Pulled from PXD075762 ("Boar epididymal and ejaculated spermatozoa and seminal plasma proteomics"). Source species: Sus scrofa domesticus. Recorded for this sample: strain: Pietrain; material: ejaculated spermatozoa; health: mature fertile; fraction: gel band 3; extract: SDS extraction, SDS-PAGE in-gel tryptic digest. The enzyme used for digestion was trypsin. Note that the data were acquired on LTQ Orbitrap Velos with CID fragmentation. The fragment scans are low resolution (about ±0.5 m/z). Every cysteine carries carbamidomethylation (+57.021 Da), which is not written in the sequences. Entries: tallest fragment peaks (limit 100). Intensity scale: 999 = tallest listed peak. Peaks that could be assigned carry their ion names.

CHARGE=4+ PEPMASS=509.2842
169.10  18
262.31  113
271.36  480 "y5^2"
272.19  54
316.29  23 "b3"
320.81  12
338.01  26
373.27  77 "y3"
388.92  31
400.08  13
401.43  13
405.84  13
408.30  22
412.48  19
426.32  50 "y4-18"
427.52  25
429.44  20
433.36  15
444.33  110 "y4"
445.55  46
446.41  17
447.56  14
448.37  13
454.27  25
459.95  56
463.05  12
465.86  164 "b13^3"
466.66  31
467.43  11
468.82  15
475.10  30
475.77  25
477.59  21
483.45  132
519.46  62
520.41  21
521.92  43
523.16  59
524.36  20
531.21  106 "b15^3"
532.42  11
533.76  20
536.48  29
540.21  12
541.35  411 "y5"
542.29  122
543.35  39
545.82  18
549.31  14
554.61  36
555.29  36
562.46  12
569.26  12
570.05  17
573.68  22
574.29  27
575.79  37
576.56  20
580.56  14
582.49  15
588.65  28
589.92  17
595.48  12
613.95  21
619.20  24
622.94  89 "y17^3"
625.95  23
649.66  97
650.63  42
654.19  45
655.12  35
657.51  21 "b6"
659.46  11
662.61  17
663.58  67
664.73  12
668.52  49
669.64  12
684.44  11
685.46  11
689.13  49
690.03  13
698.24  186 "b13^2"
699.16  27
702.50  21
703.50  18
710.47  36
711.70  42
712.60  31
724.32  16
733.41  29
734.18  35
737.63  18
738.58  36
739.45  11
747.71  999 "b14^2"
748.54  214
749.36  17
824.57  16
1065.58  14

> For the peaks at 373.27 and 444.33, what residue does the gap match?
Gap 71.06: alanine (A), residue mass 71.04.

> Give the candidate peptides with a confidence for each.
APFILDQSHKVSAVPATPR, 0.99

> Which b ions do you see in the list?
b3, b6, b13, b14 and b15.

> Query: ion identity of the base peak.
m/z 747.71 is labelled b14^2, which refers to the first 14 residues (APFILDQSHKVSAV), charge 2+.